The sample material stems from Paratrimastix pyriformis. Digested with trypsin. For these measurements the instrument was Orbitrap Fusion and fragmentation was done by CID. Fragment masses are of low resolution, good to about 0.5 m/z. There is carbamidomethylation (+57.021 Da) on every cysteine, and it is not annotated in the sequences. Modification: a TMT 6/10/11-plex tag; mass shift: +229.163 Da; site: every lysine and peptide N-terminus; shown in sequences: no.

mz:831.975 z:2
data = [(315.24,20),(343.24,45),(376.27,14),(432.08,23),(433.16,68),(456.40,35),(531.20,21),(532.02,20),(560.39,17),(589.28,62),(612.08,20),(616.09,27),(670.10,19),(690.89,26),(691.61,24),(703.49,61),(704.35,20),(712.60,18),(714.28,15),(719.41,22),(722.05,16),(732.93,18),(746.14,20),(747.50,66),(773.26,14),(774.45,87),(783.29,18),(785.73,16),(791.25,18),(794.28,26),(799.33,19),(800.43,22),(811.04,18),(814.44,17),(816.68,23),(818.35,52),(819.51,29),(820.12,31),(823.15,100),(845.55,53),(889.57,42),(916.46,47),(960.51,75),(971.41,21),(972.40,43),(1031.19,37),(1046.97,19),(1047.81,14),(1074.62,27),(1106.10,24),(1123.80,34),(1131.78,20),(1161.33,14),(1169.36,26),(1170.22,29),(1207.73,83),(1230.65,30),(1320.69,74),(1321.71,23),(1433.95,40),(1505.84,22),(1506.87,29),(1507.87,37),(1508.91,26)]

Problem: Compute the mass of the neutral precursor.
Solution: The calculation (m/z − 1.00728) × 2 returns 1661.935 Da.

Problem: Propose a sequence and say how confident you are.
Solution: IICMAAANGVGK
Estimated probability: 0.99
Not ruled out: none in contention

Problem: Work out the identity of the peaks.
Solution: a1 = 315.24, b1 = 343.24, y1 = 376.27, y2 = 433.16, b2 = 456.40, y4 = 589.28, y5 = 703.49, y5+i = 704.35, a4 = 719.41, b4 = 747.50, y6 = 774.45, b5-18 = 800.43, b5 = 818.35, b5+i = 819.51, prec-18^2 = 823.15, y7 = 845.55, b6 = 889.57, y8 = 916.46, b7 = 960.51, b8 = 1074.62, b9 = 1131.78, y10 = 1207.73, b10 = 1230.65, y11 = 1320.69, y11+i = 1321.71

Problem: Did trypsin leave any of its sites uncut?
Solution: None.

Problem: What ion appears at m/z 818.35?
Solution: Peak at m/z 818.35, assigned b5: the first 5 residues (IICMA), charge 1+.

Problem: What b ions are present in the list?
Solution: b1, b2, b4, b5, b6, b7, b8, b9 and b10.

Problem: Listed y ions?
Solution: y1, y2, y4, y5, y6, y7, y8, y10 and y11.